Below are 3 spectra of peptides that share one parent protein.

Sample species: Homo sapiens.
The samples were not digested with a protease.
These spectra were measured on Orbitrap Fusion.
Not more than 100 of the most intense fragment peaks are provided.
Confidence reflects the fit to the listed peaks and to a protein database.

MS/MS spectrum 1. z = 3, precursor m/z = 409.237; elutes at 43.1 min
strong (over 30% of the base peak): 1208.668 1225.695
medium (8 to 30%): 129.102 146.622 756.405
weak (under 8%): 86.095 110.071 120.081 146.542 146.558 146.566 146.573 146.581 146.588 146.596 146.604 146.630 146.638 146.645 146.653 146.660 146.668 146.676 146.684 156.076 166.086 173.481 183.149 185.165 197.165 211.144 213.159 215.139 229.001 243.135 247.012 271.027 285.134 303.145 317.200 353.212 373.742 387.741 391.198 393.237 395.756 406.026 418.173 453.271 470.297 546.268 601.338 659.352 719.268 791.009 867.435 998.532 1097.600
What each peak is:
* 1225.695 = p
* 756.405 = y6
* 156.076 = y1
* 1097.600 = y9
* 110.071 = imm. H
* 86.095 = imm. L/I
* 303.145 = y2
* 546.268 = y4
* 998.532 = y8
* 211.144 = b2-NH3
* 453.271 = b4-NH3
* 418.173 = y3
* 659.352 = y5
* 470.297 = b4
* 867.435 = y7-H2O
* 285.134 = y2-H2O
* 120.081 = imm. F
* 601.338 = internal PLKDF
* 391.198 = internal KDF
Interpretation: KVIEPLKDFH (99%)

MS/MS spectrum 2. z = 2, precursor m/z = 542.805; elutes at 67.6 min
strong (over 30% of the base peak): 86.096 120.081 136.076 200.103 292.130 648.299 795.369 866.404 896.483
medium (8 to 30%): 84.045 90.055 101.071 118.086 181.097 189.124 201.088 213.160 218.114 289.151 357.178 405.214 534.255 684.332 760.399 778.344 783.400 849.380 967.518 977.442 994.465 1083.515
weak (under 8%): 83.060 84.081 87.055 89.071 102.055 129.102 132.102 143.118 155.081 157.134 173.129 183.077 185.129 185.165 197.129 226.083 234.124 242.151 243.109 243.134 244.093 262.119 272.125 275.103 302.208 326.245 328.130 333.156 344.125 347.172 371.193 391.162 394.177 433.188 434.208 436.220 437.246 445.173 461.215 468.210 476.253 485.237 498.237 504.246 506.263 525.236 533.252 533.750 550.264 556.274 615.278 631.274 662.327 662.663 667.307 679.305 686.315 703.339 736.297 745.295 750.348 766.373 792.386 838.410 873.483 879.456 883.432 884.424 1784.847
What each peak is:
* 86.096 = imm. L/I
* 896.483 = b8
* 101.071 = imm. Q
* 84.045 = imm. E-H2O
* 967.518 = b9
* 189.124 = y2
* 783.400 = b7
* 118.086 = y1
* 684.332 = b6
* 157.134 = a2
* 879.456 = b8-NH3
* 766.373 = b7-NH3
* 185.129 = b2
* 556.274 = b5
* 667.307 = b6-NH3
* 87.055 = imm. N
* 302.208 = y3
* 102.055 = imm. E
Interpretation: ALNQEQVIAV (99%)
Probably mixed in: YQIENFAQA, 2+, precursor 542.26. Ions: y1 90.055, y2 218.114, y3 289.151, b2 292.130, b3 405.214, y4 436.220, b4 534.255, y5 550.264, b5 648.299, y6 679.305, y7 792.386, b6 795.369, b7 866.404, b8 994.465

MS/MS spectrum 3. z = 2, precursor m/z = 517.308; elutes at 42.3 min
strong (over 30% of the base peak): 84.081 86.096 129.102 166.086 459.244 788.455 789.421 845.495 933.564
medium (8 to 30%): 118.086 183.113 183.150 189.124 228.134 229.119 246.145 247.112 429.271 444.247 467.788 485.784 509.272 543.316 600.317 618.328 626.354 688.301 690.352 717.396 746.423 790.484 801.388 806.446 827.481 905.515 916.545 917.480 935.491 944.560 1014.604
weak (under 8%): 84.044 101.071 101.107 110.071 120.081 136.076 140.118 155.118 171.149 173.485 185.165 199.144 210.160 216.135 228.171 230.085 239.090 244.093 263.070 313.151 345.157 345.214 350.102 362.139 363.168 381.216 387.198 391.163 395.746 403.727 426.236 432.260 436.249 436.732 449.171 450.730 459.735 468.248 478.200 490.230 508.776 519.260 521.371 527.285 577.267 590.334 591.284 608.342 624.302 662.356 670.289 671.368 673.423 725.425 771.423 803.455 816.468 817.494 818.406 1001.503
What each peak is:
* 84.081 = imm. K-NH3
* 789.421 = y8-NH3
* 845.495 = b8
* 618.328 = b6
* 944.560 = b9
* 827.481 = b8-H2O
* 746.423 = b7
* 717.396 = y7-H2O
* 806.446 = y8
* 600.317 = b6-H2O
* 905.515 = y9
* 189.124 = y2
* 590.334 = a6
* 817.494 = a8
* 120.081 = imm. F
* 432.260 = internal GFKV
* 228.171 = b2
* 391.163 = internal ADGF
* 244.093 = internal ADG
* 403.727 = y8²⁺
* 101.107 = a1
* 210.160 = b2-H2O
Interpretation: KVADGFKVVA (99%)
Probably mixed in: VM[Oxidation]DSKIVQV, 2+, precursor 517.78. Ions: y1 118.086, y2 246.145, b2 247.112, y3 345.214, b3 362.139, b4 449.171, b5 577.267, y6 673.423, b6 690.352, y7 788.455, b8 917.480, y8 935.491

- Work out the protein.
  GMP synthase [glutamine-hydrolyzing] (GMPS, P49915).

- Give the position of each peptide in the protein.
  KVADGFKVVA (159-168), ALNQEQVIAV (259-268), KVIEPLKDFH (406-415).

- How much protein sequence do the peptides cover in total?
  The coverage comes to 30 of 693 residues, or 4%.